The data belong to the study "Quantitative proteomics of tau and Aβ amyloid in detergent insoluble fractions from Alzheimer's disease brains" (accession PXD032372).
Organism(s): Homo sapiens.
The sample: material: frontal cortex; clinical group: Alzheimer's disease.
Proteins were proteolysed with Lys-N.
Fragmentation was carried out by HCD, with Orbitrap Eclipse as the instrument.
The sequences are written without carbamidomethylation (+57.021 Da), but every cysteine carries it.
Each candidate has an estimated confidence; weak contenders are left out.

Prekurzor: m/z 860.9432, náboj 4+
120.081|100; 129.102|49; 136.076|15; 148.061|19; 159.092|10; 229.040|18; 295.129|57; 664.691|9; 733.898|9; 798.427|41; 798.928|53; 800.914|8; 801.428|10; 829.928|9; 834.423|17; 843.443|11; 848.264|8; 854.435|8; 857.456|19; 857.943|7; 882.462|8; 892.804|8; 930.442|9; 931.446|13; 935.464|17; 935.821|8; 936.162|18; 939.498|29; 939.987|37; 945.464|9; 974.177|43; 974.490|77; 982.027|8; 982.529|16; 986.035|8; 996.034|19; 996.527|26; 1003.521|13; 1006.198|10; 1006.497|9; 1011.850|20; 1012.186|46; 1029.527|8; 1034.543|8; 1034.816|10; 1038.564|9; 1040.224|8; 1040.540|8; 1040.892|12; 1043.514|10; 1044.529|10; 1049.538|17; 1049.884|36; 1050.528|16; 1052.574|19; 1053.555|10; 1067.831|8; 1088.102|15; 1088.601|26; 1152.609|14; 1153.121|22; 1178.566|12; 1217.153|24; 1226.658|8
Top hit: KDLEQRRAAGEVLEPANLLAEEKDEDLLFE
Estimated probability: 99%
Lower-ranked matches: none close
Formula: C149H242N40O53
Explained intensity: 52%
Bond coverage: 16 of 29
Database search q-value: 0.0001
Protein's organism: Homo sapiens
Measured neutral mass: 3439.744 Da
Residues whose order the peaks leave open: K1-V12, P15-A16, K23-D24
Peak identities: 120.081 is immonium F, 148.061 is y1, 295.129 is y2, 733.898 is b13²⁺, 798.427 is b14²⁺, 798.928 is b14²⁺+i, 882.462 is b16²⁺, 892.804 is b24³⁺, 935.821 is b25³⁺, 936.162 is b25³⁺+i, 939.498 is b17²⁺, 974.177 is b26³⁺, 996.034 is b18²⁺, 996.527 is b18²⁺+i, 1011.850 is b27³⁺, 1012.186 is b27³⁺+i, 1044.529 is y18²⁺, 1049.538 is b28³⁺, 1052.574 is b19²⁺, 1088.102 is b20²⁺, 1088.601 is b20²⁺+i, 1152.609 is b21²⁺, 1178.566 is y21-NH3²⁺, 1217.153 is b22²⁺